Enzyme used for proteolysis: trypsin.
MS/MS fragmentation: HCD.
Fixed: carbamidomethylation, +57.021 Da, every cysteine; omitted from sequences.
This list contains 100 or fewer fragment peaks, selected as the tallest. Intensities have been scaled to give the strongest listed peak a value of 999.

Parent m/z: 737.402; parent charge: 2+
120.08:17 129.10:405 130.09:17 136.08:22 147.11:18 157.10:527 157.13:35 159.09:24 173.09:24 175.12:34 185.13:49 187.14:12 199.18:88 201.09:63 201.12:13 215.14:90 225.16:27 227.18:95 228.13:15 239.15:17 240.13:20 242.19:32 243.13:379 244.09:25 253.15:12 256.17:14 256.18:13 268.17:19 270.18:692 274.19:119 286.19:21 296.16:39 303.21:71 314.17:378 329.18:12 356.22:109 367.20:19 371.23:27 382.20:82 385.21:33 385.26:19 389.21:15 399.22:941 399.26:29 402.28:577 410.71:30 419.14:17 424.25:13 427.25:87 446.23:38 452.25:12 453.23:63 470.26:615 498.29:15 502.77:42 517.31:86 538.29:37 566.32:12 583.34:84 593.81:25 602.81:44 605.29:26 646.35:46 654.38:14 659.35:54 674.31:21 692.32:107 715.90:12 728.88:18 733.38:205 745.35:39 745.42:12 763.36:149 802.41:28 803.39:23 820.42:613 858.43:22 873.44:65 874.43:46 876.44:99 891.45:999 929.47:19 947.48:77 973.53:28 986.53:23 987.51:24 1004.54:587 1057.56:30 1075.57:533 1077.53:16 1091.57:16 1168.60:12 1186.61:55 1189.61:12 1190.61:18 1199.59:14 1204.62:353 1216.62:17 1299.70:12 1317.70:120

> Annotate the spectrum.
147.11 = y1 +K; 303.21 = y2 +R; 402.28 = y3 +V; 517.31 = y4 +D; 646.35 = y5 +E; 733.38 = y6 +S; 367.20 = y6^2+; 820.42 = y7 +S; 410.71 = y7^2+; 891.45 = y8 +A; 446.23 = y8^2+; 1004.54 = y9 +L; 502.77 = y9^2+; 1075.57 = y10 +A; 538.29 = y10^2+; 1204.62 = y11 +E; 602.81 = y11^2+; 1317.70 = y12 +L; 659.35 = y12^2+; 157.10 = b1 +(carb)-I; 270.18 = b2 +L; 399.22 = b3 +E; 470.26 = b4 +A; 583.34 = b5 +L; 654.38 = b6 +A; 130.09 = y1-NH3; 286.19 = y2-NH3; 385.26 = y3-NH3; 802.41 = y7-H2O; 803.39 = y7-NH3; 873.44 = y8-H2O; 874.43 = y8-NH3; 986.53 = y9-H2O; 987.51 = y9-NH3; 1057.56 = y10-H2O; 1186.61 = y11-H2O; 593.81 = y11-H2O^2+; 1299.70 = y12-H2O; 452.25 = b4-H2O; 129.10 = a1; 242.19 = a2; 371.23 = a3; 728.88 = parent-NH3^2+; 157.13 = internal-AL-CO; 173.09 = internal-EA-CO; 185.13 = internal-AL; 201.09 = internal-EA; 215.14 = internal-LE-CO; 243.13 = internal-LE; 256.17 = internal-ALA; 256.18 = internal-VR; 296.16 = internal-LEA-H2O; 314.17 = internal-LEA; 385.21 = internal-EALA; 419.14 = internal-SSED; 427.25 = internal-LEAL

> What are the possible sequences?
  (carb)-ILEALASSEDVRK - 99%

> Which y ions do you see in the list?
y1, y2, y3, y4, y5, y6, y7, y8, y9, y10, y11 and y12.

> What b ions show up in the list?
b1, b2, b3, b4, b5 and b6.